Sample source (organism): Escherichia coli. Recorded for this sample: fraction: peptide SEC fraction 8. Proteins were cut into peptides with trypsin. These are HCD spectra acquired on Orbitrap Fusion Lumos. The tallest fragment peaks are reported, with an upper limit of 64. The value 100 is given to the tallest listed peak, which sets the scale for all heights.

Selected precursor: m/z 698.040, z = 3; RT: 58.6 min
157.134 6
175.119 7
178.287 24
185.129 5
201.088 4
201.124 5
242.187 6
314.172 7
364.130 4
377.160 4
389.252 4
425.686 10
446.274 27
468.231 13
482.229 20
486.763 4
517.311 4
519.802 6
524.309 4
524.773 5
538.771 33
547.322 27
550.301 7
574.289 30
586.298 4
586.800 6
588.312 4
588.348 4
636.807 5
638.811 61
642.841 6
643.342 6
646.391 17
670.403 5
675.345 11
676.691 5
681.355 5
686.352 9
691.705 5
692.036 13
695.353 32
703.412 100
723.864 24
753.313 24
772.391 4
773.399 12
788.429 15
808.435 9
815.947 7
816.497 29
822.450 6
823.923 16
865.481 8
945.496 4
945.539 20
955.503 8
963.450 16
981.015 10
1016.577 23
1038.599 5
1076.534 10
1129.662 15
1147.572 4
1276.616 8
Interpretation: AGQHC(+57.02)AQPLLAELGVTGTLR (confidence 99%)
Calculated monoisotopic mass: 2091.0895 Da | Explained intensity: 75% | Cleavages seen: 12 of 19 | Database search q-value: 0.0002 | Species: Escherichia coli | Precursor neutral mass: 2091.098 Da
Peak annotations:
157.134 6 int(LA-28)
175.119 7 y1
178.287 24 n/a
185.129 5 int(LA)
201.088 4 int(AE)
201.124 5 int(VT)
242.187 6 n/a
314.172 7 int(LAE)
364.130 4 n/a
377.160 4 b7^2
389.252 4 y3
425.686 10 b8^2
446.274 27 y4
468.231 13 n/a
482.229 20 b9^2
486.763 4 n/a
517.311 4 n/a
519.802 6 n/a
524.309 4 int(PLLAE)
524.773 5 n/a
538.771 33 b10^2
547.322 27 y5
550.301 7 n/a
574.289 30 b11^2
586.298 4 n/a
586.800 6 n/a
588.312 4 n/a
588.348 4 n/a
636.807 5 n/a
638.811 61 b12^2
642.841 6 n/a
643.342 6 n/a
646.391 17 y6
670.403 5 y13^2
675.345 11 n/a
676.691 5 n/a
681.355 5 n/a
686.352 9 b13-18^2
691.705 5 n/a
692.036 13 prec-18^3
695.353 32 b13^2
703.412 100 y7
723.864 24 b14^2
753.313 24 b7
772.391 4 n/a
773.399 12 b15^2
788.429 15 n/a
808.435 9 n/a
815.947 7 n/a
816.497 29 y8
822.450 6 n/a
823.923 16 b16^2
865.481 8 n/a
945.496 4 n/a
945.539 20 y9
955.503 8 n/a
963.450 16 b9
981.015 10 n/a
1016.577 23 y10
1038.599 5 n/a
1076.534 10 b10
1129.662 15 y11
1147.572 4 b11
1276.616 8 b12